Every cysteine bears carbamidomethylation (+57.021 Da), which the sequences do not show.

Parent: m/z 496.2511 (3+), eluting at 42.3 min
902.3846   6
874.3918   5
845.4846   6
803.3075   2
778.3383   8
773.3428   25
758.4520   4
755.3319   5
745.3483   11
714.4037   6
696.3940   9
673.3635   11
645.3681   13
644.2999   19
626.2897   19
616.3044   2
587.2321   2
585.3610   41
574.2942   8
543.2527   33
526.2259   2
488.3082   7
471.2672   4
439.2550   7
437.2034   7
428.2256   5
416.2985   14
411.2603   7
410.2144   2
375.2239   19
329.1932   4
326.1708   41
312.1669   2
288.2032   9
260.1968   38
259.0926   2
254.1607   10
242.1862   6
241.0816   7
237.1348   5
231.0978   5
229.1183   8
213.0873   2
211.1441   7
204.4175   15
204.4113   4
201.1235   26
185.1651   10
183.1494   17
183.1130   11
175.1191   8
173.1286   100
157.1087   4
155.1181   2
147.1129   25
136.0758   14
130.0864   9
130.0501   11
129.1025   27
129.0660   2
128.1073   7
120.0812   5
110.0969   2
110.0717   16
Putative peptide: RPSSDTEEPIDLK
Certainty: 99%
Modifications: none
Elemental formula: C62H103N17O25
Calculated monoisotopic mass: 1485.7311 Da
Mass error: +0.2 ppm
Matched intensity: 50%
Bond coverage: 10 of 12
Observed mass: 1485.731 Da
Residues whose order the peaks leave open: R1-P2
Labelled peaks: y5 = 585.3610, internal PID = 326.1708, y2 = 260.1968, b5 = 543.2527, y1-H2O = 129.1025, b7 = 773.3428, y1 = 147.1129, y3 = 375.2239, b6 = 644.2999, b6-H2O = 626.2897, a7 = 745.3483, b2 = 254.1607, y1-NH3 = 130.0864, y6-H2O = 696.3940, y4 = 488.3082, internal PIDL = 439.2550, b8 = 902.3846, y6 = 714.4037, y2-H2O = 242.1862, b4 = 428.2256, b7-H2O = 755.3319, a8 = 874.3918, b2-NH3 = 237.1348, a6 = 616.3044, b5-NH3 = 526.2259, b4-H2O = 410.2144

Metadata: Proteolytic enzyme: trypsin. Recorded on Q Exactive.